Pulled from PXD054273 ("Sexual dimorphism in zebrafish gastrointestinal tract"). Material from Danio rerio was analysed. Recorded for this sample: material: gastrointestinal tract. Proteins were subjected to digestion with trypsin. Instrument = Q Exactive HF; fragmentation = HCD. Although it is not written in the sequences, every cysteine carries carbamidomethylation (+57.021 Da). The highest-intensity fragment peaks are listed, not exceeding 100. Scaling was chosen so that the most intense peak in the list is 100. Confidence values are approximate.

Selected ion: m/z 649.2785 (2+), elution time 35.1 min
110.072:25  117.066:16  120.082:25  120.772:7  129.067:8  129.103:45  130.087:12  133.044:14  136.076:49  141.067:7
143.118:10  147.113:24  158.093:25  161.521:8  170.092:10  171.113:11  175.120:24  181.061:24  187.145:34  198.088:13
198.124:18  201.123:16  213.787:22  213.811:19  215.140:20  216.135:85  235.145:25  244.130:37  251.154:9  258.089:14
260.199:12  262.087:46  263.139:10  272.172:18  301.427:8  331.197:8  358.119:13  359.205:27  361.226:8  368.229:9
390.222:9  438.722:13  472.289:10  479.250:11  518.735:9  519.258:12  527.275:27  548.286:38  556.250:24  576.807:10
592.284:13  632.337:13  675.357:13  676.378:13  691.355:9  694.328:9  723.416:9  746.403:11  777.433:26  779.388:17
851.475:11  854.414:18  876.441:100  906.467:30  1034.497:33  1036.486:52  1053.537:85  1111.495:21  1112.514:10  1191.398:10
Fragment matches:
y1 +R	175.120
y2 +P	272.172
y3 +S	359.205
y4 +L	472.289
y6 +CF	779.388
y7 +P	876.441
y7++	438.722
y8++ +C	518.735
b2 +NM[+15.9949]	262.087
y1-NH3	158.093
b2-CH4SO	198.088
b3-CH4SO	358.119
imm. F	120.082
imm. C(cam)	133.044
Sequence: NM[+15.9949]CPCFLSPR
P(correct): 0.99
Modifications: oxidation on M2
Chemical formula: C53H84N16O16S3
Error: +0.9 ppm
Bonds covered: 7 of 9
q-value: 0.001